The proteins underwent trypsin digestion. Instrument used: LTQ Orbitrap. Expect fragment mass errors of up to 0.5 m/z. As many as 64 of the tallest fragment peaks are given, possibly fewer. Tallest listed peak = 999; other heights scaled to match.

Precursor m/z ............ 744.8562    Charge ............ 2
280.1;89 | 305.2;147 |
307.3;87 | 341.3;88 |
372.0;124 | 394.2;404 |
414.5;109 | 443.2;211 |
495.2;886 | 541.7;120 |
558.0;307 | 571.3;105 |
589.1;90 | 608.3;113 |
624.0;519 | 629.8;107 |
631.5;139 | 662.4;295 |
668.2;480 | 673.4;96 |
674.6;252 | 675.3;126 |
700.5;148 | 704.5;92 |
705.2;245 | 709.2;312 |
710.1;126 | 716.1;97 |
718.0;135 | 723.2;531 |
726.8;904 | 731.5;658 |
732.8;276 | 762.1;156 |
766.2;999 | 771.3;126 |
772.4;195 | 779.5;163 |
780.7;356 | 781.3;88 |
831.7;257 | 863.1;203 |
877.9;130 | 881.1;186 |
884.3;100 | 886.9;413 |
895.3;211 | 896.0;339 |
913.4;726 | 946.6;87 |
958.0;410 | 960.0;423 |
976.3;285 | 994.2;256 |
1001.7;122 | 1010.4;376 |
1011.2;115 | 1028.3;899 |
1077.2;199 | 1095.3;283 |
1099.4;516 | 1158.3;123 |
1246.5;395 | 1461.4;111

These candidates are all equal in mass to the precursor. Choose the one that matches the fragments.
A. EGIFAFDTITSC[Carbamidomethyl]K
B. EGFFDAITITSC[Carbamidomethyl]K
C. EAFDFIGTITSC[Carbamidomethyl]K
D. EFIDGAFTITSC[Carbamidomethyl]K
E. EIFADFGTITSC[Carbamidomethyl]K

Option E: EIFADFGTITSC[Carbamidomethyl]K. Matched b and y fragment ions: 9 for A, 9 for B, 12 for C, 10 for D and 16 for E.

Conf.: 0.99
Explained peaks: 394.2 y3; 495.2 y4; 608.3 y5; 709.2 y6; 766.2 y7; 913.4 y8; 1028.3 y9; 1099.4 y10; 1246.5 y11; 624.0 y11++; 723.2 b6; 881.1 b8; 1095.3 b10; 895.3 y8-H2O; 372.0 b3-H2O; 443.2 b4-H2O; 705.2 b6-H2O; 976.3 b9-H2O; 710.1 y6 13C